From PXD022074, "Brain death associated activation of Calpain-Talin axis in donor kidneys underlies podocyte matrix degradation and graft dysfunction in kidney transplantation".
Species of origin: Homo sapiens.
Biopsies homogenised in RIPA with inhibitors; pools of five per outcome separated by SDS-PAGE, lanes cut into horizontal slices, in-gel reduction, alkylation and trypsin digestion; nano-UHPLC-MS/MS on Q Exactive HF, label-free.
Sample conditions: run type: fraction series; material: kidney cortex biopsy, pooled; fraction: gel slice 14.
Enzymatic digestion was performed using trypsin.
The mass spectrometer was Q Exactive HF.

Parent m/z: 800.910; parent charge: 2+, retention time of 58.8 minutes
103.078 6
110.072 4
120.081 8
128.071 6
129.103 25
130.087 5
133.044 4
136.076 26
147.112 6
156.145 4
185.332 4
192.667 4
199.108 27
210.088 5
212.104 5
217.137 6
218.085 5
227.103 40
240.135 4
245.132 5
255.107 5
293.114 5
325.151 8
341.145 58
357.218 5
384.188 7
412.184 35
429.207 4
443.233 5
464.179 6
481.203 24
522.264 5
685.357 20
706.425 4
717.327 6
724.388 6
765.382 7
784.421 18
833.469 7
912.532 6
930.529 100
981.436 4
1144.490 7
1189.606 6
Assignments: [(147.112, "y1"), (833.469, "y7"), (930.529, "y8"), (227.103, "b2"), (341.145, "b3"), (412.184, "b4"), (129.103, "y1-H2O"), (130.087, "y1-NH3"), (357.218, "y3-H2O"), (199.108, "a2"), (384.188, "a4"), (685.357, "internal PPFTIE"), (120.081, "F immonium"), (133.044, "C(cam) immonium")]
Candidate: (+26)-AENAC(cam)VPPFTIEVK 40%